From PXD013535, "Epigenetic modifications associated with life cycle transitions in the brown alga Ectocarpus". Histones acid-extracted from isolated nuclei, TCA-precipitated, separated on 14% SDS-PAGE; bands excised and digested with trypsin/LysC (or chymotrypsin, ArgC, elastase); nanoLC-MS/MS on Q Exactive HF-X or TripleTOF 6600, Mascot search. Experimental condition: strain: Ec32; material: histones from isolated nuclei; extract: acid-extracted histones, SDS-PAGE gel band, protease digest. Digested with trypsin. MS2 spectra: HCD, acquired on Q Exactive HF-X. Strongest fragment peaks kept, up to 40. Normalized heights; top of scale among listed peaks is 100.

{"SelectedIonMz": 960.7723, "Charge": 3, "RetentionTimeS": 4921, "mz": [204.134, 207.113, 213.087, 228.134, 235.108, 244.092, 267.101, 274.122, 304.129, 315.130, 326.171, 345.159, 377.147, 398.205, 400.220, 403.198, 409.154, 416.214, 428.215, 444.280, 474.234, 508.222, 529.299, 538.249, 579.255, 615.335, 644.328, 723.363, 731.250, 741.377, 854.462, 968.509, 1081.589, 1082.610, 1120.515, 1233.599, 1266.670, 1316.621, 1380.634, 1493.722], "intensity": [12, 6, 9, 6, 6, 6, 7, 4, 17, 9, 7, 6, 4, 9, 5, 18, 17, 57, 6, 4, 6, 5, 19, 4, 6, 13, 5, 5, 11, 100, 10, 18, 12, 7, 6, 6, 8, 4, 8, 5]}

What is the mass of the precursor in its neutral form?
Take the m/z, subtract 1.00728, multiply what remains by 3, and you get 2879.295 Da.

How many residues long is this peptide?
27 residues long.

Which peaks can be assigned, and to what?
  204.134 y(2)
  207.113 a(2)
  213.087 internal PD
  228.134 internal LN
  235.108 b(2)
  244.092 internal QD
  274.122 internal C[Propionamide]V
  315.130 internal QDA
  326.171 internal IPD
  345.159 internal C[Propionamide]VA
  398.205 y(4)-H2O
  409.154 b(3)
  416.214 y(4)
  508.222 b(4)
  529.299 y(5)
  538.249 internal PDLPD
  579.255 b(5)
  644.328 y(6)
  723.363 y(7)-H2O
  741.377 y(7)
  854.462 y(8)
  968.509 y(9)
  1081.589 y(10)
  1266.670 y(12)

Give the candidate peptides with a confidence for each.
AYC[Propionamide]VASFDDGAEQDAGQLNIPDLPDGK
Certainty: 90%
Close rivals: nothing close

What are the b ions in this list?
b2, b3, b4 and b5.